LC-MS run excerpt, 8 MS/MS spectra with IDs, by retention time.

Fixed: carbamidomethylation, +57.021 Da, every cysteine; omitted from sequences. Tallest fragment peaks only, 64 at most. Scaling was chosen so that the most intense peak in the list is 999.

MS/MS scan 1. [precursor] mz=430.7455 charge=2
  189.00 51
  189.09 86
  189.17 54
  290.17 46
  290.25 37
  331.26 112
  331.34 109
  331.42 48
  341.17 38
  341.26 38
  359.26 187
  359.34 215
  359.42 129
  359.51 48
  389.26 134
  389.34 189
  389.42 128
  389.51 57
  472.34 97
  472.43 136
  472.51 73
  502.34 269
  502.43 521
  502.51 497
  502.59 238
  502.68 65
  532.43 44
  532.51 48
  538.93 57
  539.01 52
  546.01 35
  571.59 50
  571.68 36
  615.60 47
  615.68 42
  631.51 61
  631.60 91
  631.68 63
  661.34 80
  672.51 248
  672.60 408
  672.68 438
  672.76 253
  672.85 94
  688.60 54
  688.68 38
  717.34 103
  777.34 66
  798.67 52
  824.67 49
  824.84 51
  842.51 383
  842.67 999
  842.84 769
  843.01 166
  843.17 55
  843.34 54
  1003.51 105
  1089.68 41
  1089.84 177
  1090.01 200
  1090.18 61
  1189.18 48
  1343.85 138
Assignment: STGILVDR - 0.90
Molecular formula: C36H65N11O13; Share of listed intensity explained: 20%; Observed mass: 859.476 Da; Residues whose order the peaks leave open: S1-T2, D7-R8
Matched peaks: 189.09 b2+ | 290.17 y2+ | 331.26 a4+ | 341.26 b4-H2O+ | 359.34 b4+ | 389.34 y3+ | 472.43 b5+ | 502.43 y4+ | 571.59 b6+ | 615.60 y5+ | 672.68 y6+

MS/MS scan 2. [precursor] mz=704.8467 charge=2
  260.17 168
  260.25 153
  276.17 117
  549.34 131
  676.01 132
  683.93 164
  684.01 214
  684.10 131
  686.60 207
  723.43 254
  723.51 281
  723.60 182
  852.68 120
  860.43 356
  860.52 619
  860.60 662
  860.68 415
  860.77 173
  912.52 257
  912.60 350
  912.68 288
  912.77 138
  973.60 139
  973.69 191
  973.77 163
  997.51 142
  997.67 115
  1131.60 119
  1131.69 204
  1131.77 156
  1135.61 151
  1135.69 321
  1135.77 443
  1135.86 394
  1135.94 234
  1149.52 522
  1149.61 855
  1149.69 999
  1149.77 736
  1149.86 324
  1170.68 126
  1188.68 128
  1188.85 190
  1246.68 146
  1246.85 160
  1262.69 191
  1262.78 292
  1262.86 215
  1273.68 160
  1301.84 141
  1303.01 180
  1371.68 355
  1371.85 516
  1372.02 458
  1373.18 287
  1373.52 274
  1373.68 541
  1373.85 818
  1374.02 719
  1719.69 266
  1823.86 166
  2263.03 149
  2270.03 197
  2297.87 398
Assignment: YGSQIHSNFDIK - 0.90
Molecular formula: C63H93N17O20; Share of listed intensity explained: 18%; Observed mass: 1407.679 Da; Residues whose order the peaks leave open: Y1-G2, S3-Q4, S7-D10
Matched peaks: 260.17 y2+ | 549.34 b5+ | 686.60 b6+ | 723.51 y6+ | 860.60 y7+ | 973.69 y8+ | 1131.69 b10-H2O+ | 1149.69 b10+ | 1170.68 y10-H2O+ | 1188.85 y10+ | 1262.78 b11+

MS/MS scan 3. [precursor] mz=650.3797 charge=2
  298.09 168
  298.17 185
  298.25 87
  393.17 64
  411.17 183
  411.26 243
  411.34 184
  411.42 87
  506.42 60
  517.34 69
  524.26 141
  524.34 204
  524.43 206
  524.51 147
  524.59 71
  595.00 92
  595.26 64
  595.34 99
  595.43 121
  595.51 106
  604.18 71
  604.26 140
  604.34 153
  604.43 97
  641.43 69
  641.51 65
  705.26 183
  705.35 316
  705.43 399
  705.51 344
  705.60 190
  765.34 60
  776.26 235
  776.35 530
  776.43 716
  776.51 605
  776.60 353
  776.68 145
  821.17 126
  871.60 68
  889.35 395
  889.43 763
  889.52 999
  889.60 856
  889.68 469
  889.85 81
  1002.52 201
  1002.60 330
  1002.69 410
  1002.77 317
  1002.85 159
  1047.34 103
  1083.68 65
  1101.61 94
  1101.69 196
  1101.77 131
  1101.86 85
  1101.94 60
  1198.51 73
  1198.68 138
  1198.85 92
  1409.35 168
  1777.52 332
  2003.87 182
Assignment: TPVIIATSEGAIK - 0.99
Molecular formula: C58H102N14O19; Share of listed intensity explained: 30%; Observed mass: 1298.745 Da; Residues whose order the peaks leave open: E9-K13
Matched peaks: 298.17 b3+ | 393.17 b4-H2O+ | 411.26 b4+ | 506.42 b5-H2O+ | 517.34 y5+ | 524.43 b5+ | 595.43 b6+ | 604.34 y6+ | 641.43 p-H2O++ | 705.43 y7+ | 765.34 b8-H2O+ | 776.43 y8+ | 871.60 y9-H2O+ | 889.52 y9+ | 1002.69 y10+ | 1083.68 y11-H2O+ | 1101.69 y11+ | 1198.68 y12+

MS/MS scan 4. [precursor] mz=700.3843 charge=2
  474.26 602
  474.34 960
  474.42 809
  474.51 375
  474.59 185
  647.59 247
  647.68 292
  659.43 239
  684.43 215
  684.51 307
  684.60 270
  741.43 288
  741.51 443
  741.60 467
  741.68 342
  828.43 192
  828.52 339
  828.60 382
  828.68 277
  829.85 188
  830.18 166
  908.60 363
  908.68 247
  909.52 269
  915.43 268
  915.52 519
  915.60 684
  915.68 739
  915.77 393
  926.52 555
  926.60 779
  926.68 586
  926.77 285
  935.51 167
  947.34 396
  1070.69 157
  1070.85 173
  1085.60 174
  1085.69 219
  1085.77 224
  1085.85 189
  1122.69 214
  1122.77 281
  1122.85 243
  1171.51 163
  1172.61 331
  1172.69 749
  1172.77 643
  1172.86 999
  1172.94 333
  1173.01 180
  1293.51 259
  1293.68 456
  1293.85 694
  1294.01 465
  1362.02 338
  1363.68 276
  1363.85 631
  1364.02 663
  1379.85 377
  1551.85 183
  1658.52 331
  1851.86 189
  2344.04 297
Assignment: NISGLSSGPIPVMK - 0.90
Molecular formula: C61H106N16O19S; Share of listed intensity explained: 24%; Observed mass: 1398.754 Da; Residues whose order the peaks leave open: N1-I2, G4-L5, P9-I10, P11-V12, M13-K14
Matched peaks: 474.34 y4+ | 659.43 b7+ | 684.51 y6+ | 741.60 y7+ | 828.60 y8+ | 908.60 b10-H2O+ | 915.68 y9+ | 926.60 b10+ | 1085.77 y11+ | 1122.77 b12+ | 1172.86 y12+

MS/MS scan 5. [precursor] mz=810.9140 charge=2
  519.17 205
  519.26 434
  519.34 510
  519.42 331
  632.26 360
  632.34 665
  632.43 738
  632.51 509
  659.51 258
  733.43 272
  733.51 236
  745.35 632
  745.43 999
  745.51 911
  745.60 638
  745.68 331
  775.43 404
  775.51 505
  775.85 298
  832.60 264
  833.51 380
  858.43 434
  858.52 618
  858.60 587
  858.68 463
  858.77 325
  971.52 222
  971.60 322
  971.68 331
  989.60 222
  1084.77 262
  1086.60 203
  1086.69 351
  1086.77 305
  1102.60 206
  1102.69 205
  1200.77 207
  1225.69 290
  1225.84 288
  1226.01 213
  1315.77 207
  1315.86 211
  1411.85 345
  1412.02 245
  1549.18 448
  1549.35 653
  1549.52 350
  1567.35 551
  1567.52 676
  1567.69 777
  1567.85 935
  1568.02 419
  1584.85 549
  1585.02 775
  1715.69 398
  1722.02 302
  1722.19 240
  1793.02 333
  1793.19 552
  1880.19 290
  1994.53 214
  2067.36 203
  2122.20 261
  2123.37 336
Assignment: EQNYDLLLIDTAGR - 0.90
Molecular formula: C70H113N19O25; Share of listed intensity explained: 17%; Observed mass: 1619.813 Da; Residues whose order the peaks leave open: E1-Y4, D10-R14
Matched peaks: 519.34 y5+ | 632.43 y6+ | 745.43 y7+ | 858.52 y8+ | 971.68 y9+ | 989.60 b8+ | 1084.77 b9-H2O+ | 1086.69 y10+ | 1102.60 b9+ | 1200.77 b10-NH3+

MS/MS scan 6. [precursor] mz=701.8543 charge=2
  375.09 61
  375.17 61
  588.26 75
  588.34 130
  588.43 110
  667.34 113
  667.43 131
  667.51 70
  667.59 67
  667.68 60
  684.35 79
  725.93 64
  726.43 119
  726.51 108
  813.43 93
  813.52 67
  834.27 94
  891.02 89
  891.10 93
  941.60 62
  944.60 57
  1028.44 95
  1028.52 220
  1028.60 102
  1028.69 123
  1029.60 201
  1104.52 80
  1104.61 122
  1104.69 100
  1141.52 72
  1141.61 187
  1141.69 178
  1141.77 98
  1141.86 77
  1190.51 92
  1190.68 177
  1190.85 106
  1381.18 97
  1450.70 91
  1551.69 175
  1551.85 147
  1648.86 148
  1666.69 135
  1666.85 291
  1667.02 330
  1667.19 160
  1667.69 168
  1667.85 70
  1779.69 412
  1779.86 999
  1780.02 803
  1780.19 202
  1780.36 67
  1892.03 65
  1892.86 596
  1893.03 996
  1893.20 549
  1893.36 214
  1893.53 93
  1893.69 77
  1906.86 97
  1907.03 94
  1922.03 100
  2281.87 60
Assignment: NFLSQSFFVGEK - 0.90
Molecular formula: C66H95N15O19; Share of listed intensity explained: 7%; Observed mass: 1401.694 Da; Residues whose order the peaks leave open: N1-F2, F7-K12
Matched peaks: 375.17 b3+ | 726.43 y6+ | 813.43 y7+ | 941.60 y8+ | 1028.52 y9+ | 1141.61 y10+

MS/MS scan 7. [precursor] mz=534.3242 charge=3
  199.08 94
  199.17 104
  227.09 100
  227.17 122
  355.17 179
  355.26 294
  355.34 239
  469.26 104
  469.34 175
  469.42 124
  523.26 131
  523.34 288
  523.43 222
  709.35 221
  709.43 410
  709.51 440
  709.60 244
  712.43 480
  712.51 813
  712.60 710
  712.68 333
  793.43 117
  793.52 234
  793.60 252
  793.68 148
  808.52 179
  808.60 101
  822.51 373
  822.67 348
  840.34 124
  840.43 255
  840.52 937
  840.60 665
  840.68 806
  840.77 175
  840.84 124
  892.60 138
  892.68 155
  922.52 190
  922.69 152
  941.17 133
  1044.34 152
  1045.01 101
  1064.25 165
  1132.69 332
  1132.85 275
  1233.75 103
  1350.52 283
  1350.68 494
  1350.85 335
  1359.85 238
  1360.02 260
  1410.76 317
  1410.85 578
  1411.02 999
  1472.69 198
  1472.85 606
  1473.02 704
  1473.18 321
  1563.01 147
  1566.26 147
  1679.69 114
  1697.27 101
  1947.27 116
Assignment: KLNIPLNVWTFKK - 0.90
Molecular formula: C78H125N19O17; Share of listed intensity explained: 18%; Observed mass: 1599.951 Da; Residues whose order the peaks leave open: N3-I4, P5-L6, T10-K13
Matched peaks: 355.26 y5++ | 469.34 b4+ | 523.34 y4+ | 709.51 y5+ | 793.60 b7+ | 808.52 y6+ | 892.68 b8+ | 922.52 y7+ | 1132.69 y9+ | 1360.02 y11+ | 1473.02 y12+

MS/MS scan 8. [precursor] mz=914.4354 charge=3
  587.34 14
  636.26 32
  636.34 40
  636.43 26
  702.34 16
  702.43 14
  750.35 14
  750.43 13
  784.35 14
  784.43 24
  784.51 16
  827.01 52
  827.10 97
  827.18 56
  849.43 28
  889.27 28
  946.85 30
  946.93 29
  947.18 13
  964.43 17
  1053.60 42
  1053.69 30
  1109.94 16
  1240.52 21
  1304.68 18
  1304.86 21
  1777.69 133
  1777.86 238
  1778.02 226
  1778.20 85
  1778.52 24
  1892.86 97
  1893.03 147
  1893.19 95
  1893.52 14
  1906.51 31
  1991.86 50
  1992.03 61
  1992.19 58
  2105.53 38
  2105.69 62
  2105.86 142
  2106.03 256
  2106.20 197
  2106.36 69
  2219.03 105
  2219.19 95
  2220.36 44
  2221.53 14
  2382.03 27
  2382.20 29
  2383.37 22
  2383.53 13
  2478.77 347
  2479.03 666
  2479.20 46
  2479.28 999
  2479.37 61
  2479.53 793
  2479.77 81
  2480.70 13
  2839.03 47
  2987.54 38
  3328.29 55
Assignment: FDPYLNVDPGTMSPYQHGEVFVTK - 0.90
Molecular formula: C126H181N29O38S; Share of listed intensity explained: 34%; Observed mass: 2740.284 Da; Residues whose order the peaks leave open: F1-D2, P9-S13, P14-K24
Matched peaks: 636.34 b5+ | 750.35 b6+ | 827.10 y22+++ | 946.85 y17++ | 964.43 b8+ | 1053.60 y19++ | 1240.52 y22++ | 1304.86 y11+ | 1777.86 y16+ | 1893.03 y17+ | 1992.03 y18+ | 2106.03 y19+ | 2219.03 y20+ | 2382.20 y21+ | 2383.37 y21+ 13C | 2479.28 y22+

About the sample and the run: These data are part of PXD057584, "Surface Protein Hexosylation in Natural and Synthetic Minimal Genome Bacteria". Species in the dataset: Mycoplasmoides genitalium G37 and Mycoplasma mycoides subsp. capri str. GM12. The study tests whether the surface protein hexosylation system, which uses hexoses cleaved from exogenous oligosaccharides, is conserved in minimal-genome mycoplasmas, including the synthetic minimal bacterium JCVI-Syn3A. Membrane-enriched proteins were digested and analysed by LC-MS/MS to find hexosylated peptides and sites. Conditions of this sample: strain: JCVI-Syn3A; material: membrane-enriched cell fraction; genotype: synthetic minimal genome; medium: SP4 medium with 3 mg/mL maltose; time: stationary phase; extract: trypsin/Lys-C digest, C18 cleanup. The proteins underwent trypsin digestion. The instrument in this experiment was LTQ Orbitrap Velos Pro. Expect fragment mass errors of up to 0.5 m/z.